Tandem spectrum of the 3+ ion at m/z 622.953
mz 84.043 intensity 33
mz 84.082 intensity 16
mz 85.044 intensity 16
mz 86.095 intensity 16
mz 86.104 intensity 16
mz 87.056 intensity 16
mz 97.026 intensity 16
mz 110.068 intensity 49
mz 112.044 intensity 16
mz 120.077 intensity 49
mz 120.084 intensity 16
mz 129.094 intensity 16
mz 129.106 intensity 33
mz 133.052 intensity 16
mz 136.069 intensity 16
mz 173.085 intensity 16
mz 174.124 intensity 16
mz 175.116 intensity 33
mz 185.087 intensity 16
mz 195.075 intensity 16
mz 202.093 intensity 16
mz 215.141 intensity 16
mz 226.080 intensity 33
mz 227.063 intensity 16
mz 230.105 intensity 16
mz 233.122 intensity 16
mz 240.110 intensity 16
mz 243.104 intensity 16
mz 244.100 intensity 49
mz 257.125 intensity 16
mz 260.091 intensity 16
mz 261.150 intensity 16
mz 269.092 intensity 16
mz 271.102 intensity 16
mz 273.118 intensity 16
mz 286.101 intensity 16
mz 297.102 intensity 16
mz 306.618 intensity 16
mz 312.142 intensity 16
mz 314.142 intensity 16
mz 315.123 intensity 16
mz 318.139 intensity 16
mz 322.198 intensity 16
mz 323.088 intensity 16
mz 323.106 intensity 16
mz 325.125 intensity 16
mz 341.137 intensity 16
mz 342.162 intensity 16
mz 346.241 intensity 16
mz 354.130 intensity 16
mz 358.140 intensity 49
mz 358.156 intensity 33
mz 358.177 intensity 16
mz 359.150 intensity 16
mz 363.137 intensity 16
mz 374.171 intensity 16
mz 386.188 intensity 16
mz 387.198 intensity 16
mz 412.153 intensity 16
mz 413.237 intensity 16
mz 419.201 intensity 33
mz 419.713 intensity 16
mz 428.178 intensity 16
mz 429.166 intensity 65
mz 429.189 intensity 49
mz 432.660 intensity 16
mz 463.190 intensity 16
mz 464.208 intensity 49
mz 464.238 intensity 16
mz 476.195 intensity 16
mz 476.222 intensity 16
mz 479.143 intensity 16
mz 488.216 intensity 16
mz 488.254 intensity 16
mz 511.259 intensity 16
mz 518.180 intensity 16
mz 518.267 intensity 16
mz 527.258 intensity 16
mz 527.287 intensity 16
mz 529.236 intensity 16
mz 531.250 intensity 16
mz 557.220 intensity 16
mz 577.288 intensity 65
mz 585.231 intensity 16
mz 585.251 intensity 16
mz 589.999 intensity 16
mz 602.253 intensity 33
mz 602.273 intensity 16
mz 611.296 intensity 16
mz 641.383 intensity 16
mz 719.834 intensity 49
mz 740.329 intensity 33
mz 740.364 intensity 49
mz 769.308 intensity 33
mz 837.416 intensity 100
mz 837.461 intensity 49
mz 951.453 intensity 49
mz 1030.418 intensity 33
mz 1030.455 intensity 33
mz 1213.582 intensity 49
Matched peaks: 837.416 b8 | 951.453 b9 | 1030.455 y8 | 84.082 imm(K-NH3) | 86.095 imm(L/I) | 87.056 imm(N)
Possible peptides:
  VSNPNDPLNSQDYFEK (0.30)
Precursor neutral mass: 1865.837 Da

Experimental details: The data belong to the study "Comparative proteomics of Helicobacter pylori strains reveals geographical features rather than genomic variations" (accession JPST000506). Proteins were digested with trypsin.